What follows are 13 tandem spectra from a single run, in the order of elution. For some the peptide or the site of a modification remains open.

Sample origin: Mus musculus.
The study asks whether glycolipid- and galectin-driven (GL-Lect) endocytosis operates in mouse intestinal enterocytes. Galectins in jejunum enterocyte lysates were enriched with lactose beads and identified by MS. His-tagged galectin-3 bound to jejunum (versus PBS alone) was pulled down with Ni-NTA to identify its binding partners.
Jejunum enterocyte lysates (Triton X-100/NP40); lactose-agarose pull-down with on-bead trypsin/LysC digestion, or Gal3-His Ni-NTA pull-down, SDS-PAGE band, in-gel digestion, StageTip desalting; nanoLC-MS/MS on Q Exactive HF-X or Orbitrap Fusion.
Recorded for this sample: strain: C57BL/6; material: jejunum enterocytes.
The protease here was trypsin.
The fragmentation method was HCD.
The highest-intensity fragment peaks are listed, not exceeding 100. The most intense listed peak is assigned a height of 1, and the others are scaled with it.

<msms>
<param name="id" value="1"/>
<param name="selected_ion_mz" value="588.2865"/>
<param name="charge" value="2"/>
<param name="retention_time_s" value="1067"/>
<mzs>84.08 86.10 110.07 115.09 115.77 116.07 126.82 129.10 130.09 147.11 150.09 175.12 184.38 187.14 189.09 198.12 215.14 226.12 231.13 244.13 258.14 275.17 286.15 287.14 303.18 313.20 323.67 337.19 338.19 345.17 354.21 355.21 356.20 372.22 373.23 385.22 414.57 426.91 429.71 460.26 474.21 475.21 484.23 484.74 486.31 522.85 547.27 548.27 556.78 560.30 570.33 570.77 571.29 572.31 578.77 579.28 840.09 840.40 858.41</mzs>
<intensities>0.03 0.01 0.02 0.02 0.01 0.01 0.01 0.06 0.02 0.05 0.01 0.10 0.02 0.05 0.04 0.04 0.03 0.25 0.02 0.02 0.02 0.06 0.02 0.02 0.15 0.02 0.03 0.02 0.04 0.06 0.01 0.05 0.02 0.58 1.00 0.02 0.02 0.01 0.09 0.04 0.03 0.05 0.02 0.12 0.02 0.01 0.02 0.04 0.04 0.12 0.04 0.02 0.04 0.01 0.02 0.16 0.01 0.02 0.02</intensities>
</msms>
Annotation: -
Possible identities: none found

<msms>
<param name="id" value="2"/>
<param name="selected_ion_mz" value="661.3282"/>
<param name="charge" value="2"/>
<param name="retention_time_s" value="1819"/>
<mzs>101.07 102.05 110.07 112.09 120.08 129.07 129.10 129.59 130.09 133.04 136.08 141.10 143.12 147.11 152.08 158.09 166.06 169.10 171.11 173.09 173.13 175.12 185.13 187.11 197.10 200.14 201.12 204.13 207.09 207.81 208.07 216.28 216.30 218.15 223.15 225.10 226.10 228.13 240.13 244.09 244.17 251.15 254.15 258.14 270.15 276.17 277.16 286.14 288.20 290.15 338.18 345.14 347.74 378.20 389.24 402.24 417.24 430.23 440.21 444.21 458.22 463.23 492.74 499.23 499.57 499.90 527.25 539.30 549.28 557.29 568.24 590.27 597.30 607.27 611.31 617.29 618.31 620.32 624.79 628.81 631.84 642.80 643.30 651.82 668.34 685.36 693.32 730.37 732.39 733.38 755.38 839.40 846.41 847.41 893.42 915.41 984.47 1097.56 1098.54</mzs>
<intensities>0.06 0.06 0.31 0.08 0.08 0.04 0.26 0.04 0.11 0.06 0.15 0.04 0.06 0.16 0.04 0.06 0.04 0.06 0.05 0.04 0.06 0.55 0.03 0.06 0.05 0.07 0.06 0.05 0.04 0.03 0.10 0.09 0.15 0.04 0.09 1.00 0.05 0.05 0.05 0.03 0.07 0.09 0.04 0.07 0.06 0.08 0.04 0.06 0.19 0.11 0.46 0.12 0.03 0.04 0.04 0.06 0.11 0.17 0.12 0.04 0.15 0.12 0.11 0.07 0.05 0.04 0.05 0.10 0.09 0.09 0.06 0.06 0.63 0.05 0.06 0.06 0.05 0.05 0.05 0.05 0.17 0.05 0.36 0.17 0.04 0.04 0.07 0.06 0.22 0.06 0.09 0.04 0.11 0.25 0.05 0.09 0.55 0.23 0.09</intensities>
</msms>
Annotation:
175.12	y(1) +R
288.20	y(2) +L
417.24	y(3) +E
732.39	y(6) +SLD
847.41	y(7) +D
984.47	y(8) +H
492.74	y(8)++
1097.56	y(9) +I
549.28	y(9)++
225.10	b(2) +SH
338.18	b(3) +I
590.27	b(5) +HD
158.09	y(1)-NH3
207.09	b(2)-H2O
197.10	a(2)
102.05	imm. E
110.07	imm. H
112.09	imm. R-NH3
Possible identities:
1. SHIHDSLDELR - high, 99%
Theoretical neutral mass: 1320.6422 Da; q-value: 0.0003

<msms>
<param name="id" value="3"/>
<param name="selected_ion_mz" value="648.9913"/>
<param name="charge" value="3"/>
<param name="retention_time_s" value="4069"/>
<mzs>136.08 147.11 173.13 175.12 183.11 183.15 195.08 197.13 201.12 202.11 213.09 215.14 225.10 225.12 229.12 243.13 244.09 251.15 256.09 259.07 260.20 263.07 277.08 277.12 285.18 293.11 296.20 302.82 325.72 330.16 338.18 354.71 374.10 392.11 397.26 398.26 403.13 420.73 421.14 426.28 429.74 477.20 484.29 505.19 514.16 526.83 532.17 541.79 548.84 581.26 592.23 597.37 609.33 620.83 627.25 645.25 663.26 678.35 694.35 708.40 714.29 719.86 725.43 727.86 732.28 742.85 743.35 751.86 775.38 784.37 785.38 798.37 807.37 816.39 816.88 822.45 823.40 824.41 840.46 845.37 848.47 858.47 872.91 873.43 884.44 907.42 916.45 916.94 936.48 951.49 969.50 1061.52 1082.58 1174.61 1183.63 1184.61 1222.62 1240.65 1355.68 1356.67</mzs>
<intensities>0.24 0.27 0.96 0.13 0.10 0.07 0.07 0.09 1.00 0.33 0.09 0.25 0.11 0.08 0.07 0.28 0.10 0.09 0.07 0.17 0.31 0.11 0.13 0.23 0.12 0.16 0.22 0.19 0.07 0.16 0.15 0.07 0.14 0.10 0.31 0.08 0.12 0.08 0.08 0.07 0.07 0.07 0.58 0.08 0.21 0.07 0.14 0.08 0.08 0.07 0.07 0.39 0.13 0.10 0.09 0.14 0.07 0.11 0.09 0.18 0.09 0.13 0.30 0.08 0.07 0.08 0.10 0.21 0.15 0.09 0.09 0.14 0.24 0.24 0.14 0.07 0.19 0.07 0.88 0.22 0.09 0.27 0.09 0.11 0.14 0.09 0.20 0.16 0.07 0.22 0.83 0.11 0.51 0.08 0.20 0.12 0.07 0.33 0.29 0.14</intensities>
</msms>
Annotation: -
Possible identities: unassigned

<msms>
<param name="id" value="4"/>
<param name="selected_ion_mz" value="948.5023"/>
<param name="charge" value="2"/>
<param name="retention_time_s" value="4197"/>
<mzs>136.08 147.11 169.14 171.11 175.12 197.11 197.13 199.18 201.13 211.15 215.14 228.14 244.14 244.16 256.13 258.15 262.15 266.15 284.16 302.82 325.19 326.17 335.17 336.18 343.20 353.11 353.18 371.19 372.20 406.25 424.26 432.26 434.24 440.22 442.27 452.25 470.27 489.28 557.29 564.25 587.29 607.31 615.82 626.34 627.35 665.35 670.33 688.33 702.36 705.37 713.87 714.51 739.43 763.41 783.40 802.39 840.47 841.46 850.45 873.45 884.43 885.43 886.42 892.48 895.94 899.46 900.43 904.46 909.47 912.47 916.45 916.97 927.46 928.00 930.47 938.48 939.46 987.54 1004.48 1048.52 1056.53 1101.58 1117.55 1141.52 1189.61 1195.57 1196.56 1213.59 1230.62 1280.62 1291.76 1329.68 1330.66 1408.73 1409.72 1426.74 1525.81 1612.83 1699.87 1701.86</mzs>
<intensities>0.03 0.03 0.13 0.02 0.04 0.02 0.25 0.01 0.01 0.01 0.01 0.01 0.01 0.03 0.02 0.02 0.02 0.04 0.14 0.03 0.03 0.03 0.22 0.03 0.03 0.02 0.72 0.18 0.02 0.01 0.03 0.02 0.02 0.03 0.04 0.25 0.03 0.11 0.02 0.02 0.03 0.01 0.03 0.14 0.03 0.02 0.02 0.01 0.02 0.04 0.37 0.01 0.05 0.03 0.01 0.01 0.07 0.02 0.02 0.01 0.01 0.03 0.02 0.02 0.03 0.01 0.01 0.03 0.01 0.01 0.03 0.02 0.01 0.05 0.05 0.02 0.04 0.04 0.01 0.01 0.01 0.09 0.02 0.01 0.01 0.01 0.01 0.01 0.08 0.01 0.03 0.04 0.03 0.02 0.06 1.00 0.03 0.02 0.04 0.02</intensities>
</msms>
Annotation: -
Possible identities: unassigned

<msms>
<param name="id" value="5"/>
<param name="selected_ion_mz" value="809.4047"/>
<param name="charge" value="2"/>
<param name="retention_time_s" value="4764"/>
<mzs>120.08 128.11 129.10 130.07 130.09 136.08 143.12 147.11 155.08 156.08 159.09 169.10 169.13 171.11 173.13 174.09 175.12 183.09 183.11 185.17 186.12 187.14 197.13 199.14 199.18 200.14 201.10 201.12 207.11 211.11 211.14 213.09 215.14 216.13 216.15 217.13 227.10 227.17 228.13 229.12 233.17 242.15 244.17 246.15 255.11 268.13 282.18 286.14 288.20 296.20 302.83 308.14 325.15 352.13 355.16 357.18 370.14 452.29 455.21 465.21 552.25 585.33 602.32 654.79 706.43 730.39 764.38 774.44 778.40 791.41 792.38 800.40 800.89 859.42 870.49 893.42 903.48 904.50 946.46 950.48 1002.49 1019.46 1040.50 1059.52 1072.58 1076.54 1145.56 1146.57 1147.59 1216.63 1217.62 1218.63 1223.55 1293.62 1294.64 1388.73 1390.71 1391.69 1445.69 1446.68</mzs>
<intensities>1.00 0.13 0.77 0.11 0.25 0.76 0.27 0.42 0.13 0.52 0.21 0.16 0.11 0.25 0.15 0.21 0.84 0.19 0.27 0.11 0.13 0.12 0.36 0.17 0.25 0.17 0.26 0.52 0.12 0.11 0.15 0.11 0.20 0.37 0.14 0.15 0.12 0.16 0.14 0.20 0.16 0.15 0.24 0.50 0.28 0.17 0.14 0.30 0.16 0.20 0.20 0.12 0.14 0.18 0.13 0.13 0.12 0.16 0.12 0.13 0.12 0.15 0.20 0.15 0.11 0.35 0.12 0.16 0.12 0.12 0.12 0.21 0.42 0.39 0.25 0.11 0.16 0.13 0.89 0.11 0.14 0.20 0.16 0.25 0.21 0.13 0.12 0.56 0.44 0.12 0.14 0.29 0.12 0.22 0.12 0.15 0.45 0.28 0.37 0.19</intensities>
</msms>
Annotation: -
Possible identities: not identified

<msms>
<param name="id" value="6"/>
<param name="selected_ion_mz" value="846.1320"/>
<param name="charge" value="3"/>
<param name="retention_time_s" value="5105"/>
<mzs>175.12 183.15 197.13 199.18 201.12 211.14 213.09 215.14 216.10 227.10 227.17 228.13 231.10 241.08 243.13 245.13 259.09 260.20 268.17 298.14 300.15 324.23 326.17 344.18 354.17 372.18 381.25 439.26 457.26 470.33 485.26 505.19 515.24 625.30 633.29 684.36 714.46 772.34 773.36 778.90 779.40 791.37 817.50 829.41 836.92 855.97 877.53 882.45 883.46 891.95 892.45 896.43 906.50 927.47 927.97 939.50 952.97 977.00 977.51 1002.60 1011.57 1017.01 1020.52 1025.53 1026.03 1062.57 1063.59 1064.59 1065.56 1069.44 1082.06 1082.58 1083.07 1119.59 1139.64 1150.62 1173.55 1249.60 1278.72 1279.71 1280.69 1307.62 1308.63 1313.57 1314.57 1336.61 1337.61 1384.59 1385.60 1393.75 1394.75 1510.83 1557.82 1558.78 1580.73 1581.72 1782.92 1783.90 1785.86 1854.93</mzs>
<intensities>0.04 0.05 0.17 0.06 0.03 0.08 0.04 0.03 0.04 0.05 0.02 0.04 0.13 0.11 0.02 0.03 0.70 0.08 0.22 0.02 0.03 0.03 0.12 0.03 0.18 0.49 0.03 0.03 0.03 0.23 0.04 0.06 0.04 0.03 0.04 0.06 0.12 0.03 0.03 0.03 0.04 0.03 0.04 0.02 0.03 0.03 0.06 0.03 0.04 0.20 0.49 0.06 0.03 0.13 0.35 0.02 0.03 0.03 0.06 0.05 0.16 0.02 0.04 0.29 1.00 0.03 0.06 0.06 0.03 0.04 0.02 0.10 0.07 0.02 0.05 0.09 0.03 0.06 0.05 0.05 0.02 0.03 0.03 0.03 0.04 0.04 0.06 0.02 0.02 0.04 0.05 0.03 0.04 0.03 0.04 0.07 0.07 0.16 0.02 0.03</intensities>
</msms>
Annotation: -
Possible identities: unassigned
Seems to contain ions of: EEIIPVAPEYDKSGEYPFPLIK (3+, m/z 845.44): b(2) 259.09, y(2) 260.20, b(3) 372.18, y(4) 470.33, b(4) 485.26, y(6) 714.46, y(9) 1063.59, y(10) 1150.62, y(11) 1278.72

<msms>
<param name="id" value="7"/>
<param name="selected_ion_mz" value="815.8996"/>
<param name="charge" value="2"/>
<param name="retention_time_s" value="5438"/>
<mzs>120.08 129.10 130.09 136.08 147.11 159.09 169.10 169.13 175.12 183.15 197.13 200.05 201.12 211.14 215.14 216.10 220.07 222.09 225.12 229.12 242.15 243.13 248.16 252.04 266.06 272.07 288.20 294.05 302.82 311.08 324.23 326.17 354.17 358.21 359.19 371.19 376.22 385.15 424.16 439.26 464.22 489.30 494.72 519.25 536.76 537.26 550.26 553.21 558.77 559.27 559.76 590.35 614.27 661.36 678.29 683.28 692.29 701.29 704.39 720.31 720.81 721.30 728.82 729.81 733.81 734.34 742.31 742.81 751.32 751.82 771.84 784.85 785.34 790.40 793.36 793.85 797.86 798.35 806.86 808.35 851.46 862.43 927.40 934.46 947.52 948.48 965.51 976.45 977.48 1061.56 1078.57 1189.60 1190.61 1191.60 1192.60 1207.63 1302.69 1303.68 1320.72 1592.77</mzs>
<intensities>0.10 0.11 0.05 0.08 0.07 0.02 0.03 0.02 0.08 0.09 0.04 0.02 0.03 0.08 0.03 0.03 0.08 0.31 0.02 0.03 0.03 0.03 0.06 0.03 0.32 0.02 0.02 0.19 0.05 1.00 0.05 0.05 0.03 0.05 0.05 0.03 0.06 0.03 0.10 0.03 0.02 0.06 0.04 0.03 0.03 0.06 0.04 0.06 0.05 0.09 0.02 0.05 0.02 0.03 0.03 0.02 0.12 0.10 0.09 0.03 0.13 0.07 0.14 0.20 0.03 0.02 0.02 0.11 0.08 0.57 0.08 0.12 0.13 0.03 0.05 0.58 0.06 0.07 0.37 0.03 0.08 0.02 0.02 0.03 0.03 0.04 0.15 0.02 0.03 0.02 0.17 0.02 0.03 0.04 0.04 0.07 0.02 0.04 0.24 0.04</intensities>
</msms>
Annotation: -
Possible identities: no peptide assigned

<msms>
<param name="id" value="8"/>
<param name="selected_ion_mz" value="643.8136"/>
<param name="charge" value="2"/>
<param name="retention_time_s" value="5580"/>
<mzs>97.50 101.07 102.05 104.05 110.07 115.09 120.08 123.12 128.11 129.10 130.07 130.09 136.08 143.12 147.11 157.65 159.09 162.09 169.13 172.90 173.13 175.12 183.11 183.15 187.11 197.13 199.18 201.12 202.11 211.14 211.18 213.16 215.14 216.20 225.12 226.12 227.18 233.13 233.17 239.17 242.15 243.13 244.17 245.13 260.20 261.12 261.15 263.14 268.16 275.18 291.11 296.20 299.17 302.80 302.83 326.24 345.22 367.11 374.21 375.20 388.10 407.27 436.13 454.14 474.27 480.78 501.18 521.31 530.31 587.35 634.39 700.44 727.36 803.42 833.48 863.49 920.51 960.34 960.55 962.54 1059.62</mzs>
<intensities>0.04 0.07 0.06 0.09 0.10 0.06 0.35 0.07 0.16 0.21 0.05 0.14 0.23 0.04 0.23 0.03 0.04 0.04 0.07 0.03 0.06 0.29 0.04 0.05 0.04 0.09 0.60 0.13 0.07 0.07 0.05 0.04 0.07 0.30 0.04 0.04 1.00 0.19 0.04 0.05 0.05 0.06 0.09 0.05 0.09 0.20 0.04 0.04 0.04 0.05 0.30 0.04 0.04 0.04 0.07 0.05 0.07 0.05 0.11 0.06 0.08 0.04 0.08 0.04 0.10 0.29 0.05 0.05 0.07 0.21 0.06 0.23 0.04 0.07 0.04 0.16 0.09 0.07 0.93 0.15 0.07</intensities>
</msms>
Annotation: -
Possible identities: unassigned

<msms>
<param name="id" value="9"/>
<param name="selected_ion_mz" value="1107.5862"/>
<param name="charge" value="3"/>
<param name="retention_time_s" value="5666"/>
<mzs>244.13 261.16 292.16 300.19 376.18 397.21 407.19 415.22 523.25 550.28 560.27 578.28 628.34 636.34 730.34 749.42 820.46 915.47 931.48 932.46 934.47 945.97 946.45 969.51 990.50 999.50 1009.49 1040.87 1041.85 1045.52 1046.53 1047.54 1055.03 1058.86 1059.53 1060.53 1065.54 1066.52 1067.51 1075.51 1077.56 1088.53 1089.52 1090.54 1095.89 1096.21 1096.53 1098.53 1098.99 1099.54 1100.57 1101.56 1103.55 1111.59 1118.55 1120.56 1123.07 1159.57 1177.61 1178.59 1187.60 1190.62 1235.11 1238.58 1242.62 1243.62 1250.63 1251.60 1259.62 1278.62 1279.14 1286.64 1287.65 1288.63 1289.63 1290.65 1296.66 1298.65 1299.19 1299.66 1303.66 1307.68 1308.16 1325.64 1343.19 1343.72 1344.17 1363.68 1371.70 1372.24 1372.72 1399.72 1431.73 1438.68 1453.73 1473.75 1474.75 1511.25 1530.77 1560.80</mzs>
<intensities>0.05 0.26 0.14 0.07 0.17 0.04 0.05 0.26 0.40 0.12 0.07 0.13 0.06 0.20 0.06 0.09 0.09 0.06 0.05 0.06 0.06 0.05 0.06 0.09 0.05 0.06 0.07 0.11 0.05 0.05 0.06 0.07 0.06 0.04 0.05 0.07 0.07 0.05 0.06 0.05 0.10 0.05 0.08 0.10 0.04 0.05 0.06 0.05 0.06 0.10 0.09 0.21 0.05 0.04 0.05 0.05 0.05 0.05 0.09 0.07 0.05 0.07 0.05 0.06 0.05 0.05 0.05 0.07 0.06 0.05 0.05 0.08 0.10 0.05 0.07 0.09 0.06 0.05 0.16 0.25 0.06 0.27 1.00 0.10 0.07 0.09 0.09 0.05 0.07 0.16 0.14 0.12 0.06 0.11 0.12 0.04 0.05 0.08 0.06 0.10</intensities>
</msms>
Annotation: -
Possible identities: unidentified

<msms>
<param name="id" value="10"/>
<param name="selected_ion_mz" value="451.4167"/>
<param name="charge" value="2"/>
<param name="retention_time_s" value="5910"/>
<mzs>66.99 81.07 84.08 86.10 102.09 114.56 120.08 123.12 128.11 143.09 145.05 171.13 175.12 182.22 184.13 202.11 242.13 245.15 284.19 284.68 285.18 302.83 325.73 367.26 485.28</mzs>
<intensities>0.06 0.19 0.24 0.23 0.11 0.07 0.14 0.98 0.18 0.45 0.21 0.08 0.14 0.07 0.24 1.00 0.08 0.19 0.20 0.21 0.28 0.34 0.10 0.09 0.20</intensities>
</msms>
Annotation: -
Possible identities: not identified

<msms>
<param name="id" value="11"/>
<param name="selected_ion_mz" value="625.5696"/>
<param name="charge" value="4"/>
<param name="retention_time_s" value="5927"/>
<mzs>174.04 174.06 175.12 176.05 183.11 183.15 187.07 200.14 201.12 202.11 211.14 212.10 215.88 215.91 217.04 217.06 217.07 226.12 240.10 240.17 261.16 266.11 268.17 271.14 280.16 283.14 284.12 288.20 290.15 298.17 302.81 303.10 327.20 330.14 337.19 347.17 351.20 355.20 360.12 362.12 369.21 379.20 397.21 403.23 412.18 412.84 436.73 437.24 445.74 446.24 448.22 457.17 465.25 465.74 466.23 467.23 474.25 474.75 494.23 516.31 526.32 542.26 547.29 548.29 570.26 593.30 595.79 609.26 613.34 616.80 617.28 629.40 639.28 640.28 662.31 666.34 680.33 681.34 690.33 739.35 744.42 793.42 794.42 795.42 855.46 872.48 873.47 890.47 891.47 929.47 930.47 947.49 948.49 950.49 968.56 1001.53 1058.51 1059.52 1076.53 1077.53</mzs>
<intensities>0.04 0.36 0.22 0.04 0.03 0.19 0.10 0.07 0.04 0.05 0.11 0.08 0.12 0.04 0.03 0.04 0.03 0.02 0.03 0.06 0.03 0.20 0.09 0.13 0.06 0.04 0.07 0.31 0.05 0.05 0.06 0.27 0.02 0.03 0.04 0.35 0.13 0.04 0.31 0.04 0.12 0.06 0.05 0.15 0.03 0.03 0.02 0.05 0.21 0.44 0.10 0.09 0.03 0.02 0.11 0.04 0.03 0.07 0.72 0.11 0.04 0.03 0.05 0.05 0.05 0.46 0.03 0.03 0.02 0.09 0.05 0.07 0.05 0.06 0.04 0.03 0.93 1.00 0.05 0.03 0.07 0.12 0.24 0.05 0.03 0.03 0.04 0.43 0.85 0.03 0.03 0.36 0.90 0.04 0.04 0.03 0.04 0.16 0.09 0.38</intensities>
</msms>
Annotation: -
Possible identities: not identified

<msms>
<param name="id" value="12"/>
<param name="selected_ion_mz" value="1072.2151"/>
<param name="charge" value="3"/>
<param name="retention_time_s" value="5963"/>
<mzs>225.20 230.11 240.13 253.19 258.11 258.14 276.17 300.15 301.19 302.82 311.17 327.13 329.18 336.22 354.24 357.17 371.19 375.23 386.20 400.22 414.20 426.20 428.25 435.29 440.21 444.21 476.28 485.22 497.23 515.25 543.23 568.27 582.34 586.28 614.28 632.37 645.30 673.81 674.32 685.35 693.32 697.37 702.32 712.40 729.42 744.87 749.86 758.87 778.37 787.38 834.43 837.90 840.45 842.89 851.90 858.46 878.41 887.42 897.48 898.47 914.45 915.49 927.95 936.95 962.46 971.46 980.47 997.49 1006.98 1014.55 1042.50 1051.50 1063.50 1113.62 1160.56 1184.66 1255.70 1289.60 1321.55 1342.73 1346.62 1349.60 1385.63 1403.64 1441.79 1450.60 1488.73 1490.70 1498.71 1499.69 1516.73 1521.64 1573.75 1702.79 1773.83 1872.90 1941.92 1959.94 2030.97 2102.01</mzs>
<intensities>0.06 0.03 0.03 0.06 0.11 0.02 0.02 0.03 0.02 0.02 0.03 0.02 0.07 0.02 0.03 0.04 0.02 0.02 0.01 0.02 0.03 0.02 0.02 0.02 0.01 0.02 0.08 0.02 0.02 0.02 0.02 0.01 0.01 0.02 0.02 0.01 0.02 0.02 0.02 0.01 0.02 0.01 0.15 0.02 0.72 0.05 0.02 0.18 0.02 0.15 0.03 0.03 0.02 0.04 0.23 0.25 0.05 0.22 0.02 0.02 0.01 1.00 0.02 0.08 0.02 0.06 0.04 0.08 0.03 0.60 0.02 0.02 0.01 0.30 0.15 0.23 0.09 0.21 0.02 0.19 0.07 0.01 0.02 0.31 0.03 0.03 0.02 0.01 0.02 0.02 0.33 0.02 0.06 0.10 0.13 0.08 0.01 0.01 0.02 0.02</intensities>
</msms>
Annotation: -
Possible identities: no peptide assigned

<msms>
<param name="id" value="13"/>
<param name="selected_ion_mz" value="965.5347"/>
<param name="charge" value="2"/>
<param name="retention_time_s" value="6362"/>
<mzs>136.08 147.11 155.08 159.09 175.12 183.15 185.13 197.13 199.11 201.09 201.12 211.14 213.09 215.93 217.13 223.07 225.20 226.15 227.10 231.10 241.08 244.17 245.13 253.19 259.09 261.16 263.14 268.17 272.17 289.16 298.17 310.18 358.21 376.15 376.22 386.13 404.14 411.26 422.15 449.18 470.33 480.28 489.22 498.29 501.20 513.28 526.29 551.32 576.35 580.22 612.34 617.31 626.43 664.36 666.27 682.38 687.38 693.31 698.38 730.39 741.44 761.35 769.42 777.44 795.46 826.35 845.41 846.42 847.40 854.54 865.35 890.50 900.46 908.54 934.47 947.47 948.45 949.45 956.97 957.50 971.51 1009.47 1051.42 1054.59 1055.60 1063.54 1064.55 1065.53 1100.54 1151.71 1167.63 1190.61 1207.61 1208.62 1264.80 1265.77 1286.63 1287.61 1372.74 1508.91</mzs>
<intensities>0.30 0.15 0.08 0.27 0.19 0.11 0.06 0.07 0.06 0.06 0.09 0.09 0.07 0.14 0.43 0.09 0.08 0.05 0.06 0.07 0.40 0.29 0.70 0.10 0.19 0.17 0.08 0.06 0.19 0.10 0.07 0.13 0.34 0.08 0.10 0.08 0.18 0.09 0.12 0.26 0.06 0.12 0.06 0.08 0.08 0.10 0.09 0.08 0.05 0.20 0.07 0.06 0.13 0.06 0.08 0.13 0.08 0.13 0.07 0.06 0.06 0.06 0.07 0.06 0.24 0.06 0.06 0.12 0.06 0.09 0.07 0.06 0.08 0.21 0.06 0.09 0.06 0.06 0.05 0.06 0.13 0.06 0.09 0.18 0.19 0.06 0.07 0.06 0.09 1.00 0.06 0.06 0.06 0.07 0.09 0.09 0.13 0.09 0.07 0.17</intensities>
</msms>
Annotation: -
Possible identities: unknown